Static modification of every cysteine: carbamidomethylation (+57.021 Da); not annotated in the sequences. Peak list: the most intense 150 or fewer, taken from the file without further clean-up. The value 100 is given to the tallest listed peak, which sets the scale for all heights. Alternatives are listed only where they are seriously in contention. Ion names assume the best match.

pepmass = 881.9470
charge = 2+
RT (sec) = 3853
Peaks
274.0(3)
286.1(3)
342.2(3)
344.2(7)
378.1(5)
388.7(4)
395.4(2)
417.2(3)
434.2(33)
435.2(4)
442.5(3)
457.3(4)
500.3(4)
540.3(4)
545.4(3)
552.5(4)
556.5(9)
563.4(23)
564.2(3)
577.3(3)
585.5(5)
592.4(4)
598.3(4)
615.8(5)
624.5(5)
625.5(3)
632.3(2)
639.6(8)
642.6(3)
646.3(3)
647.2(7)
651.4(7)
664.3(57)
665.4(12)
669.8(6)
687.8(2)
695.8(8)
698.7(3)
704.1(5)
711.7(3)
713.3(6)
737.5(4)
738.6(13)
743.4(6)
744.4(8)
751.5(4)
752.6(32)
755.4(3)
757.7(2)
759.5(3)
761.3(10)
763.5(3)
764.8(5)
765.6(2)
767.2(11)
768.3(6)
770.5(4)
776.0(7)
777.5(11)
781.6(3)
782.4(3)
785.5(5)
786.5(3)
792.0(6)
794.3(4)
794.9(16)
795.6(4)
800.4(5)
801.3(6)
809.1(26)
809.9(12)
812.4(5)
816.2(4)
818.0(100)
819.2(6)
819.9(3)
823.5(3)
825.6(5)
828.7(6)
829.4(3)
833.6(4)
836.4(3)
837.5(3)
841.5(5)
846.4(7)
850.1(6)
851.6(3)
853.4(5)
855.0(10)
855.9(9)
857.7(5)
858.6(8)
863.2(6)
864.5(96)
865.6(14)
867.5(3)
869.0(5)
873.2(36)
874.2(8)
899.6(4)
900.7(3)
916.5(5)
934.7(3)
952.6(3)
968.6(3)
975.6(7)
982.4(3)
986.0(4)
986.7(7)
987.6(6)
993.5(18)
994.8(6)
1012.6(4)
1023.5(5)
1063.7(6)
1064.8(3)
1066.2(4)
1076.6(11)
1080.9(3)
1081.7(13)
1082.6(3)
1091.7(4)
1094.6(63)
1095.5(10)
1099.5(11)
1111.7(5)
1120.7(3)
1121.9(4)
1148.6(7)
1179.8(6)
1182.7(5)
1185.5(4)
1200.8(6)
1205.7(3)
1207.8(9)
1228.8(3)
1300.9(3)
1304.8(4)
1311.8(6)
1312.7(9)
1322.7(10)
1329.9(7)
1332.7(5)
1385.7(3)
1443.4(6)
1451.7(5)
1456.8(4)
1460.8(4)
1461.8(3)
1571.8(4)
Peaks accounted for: 434.2 -> y3, 563.4 -> y4, 664.3 -> y5, 777.5 -> y6, 864.5 -> y7, 993.5 -> y8, 1094.6 -> y9, 1207.8 -> y10, 1322.7 -> y11, 1451.7 -> y12, 556.5 -> b5, 770.5 -> b7, 899.6 -> b8, 986.7 -> b9, 1099.5 -> b10, 1200.8 -> b11, 1460.8 -> b13, 417.2 -> y3-NH3, 759.5 -> y6-H2O, 975.6 -> y8-H2O, 1076.6 -> y9-H2O, 1304.8 -> y11-H2O, 651.4 -> b6-H2O, 752.6 -> b7-H2O, 968.6 -> b9-H2O, 1081.7 -> b10-H2O, 1182.7 -> b11-H2O, 1311.8 -> b12-H2O, 1312.7 -> b12-NH3, 1571.8 -> b14-NH3, 873.2 -> prec-H2O++, 435.2 -> y3 isotope, 564.2 -> y4 isotope, 665.4 -> y5 isotope, 865.6 -> y7 isotope, 900.7 -> b8 isotope, 1082.6 -> b10-H2O isotope, 1095.5 -> y9 isotope, 1461.8 -> b13 isotope
Likeliest peptide: LVVEDITESLTEMQR
Estimated confidence: 99%
Other possibilities: n/a
Elemental formula: C74H127N19O28S
Calculated mass: 1761.8819 Da
Intensity explained: 46%
Cleavages seen: 11 of 14
Protein: TRUD domain-containing protein (TB927.1.1600, Q4GZ59)
Position in protein: 606-620
Species: Trypanosoma brucei

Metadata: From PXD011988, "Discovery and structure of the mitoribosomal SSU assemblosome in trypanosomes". The sample was sourced from Trypanosoma brucei brucei TREU927. The sample: strain: TREU927; material: affinity-purified mitoribosomal small subunit assembly intermediate. enzyme=trypsin. MS/MS acquired on LTQ Orbitrap Elite. MS2 resolution: low (0.5 m/z tolerance).